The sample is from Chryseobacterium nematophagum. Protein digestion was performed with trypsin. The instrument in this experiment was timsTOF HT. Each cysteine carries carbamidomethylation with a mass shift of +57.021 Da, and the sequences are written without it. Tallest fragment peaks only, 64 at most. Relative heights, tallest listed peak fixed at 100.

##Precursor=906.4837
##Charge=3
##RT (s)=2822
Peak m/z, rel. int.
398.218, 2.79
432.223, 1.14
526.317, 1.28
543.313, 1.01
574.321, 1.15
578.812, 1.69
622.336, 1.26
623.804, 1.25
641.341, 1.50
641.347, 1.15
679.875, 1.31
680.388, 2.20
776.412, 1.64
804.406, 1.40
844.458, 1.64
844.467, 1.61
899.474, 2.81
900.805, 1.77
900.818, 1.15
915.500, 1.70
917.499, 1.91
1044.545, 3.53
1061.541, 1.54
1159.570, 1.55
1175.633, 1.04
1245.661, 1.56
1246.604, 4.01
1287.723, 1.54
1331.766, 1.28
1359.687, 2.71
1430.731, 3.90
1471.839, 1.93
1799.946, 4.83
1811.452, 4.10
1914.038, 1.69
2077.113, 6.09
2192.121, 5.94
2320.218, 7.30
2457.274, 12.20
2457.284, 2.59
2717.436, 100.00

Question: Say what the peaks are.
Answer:
m/z 432.223: y3
m/z 844.467: y7
m/z 915.500: y8
m/z 1044.545: y9
m/z 1159.570: y10
m/z 1246.604: y11
m/z 623.804: y11(2+)
m/z 1359.687: y12
m/z 1430.731: y13
m/z 1914.038: y18
m/z 2077.113: y19
m/z 2192.121: y20
m/z 2320.218: y21
m/z 2457.274: y22
m/z 398.218: b3
m/z 526.317: b4
m/z 641.341: b5
m/z 804.406: b6
m/z 917.499: b7
m/z 1061.541: b9
m/z 1287.723: b11
m/z 679.875: b12(2+)
m/z 1471.839: b13
m/z 899.474: b7-18
m/z 578.812: b10-18(2+)
m/z 776.412: a6
m/z 900.805: precursor-17(3+)
m/z 2717.436: precursor

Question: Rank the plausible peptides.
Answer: FLHKDYLGSILAISDEAGNKLEQR
Reliability: confident

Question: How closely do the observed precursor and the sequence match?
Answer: Computed m/z 906.4801, giving +4.0 ppm error.

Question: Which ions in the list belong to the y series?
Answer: y3, y7, y8, y9, y10, y11, y12, y13, y18, y19, y20, y21 and y22.

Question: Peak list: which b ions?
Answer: b3, b4, b5, b6, b7, b9, b11, b12 and b13.